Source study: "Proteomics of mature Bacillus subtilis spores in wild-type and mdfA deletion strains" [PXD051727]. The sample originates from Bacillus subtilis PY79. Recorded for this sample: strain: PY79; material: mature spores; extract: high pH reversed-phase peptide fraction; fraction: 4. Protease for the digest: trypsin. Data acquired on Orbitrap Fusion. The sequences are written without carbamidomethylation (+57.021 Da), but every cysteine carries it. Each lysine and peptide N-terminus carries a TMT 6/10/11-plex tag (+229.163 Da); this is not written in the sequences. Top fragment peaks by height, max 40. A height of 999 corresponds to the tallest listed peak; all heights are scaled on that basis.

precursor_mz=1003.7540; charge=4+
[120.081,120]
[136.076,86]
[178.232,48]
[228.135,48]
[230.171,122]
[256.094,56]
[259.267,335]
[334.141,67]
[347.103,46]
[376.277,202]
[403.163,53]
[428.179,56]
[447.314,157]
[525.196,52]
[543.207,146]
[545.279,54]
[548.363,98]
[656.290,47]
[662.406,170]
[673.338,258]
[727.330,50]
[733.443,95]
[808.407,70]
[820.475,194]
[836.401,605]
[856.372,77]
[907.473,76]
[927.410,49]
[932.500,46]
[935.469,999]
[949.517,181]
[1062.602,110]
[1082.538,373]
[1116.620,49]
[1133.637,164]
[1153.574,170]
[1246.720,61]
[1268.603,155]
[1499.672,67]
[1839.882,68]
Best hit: GEEQYVFADCAINIAPDSQDLAEIAIESANTAK
Estimated probability: 99%
Molecular formula: C168[13C]8H277N41[15N]2O61S | Calculated mass: 4010.9825 Da | Mass error: +1.1 ppm | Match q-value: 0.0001 | Neutral mass: 4010.987 Da | Order not fixed by the main ion series: G1-E3, C10-A11, I12-I14, A15-E23
Assigned peaks: 120.081 -> immonium F, 136.076 -> immonium Y, 228.135 -> internal-IN, 230.171 -> cleaved tag, 334.141 -> internal-FAD, 347.103 -> internal-ADC, 376.277 -> y1+, 428.179 -> internal-PDSQ, 447.314 -> y2+, 543.207 -> internal-PDSQD, 545.279 -> b3+, 548.363 -> y3+, 656.290 -> internal-PDSQDL, 662.406 -> y4+, 673.338 -> b4+, 733.443 -> y5+, 808.407 -> a5+, 820.475 -> y6+, 836.401 -> b5+, 907.473 -> a6+, 932.500 -> y7-NH3+, 935.469 -> b6+, 949.517 -> y7+, 1062.602 -> y8+, 1082.538 -> b7+, 1116.620 -> y9-NH3+, 1133.637 -> y9+, 1153.574 -> b8+, 1246.720 -> y10+, 1268.603 -> b9+, 1499.672 -> b11+, 1839.882 -> b14+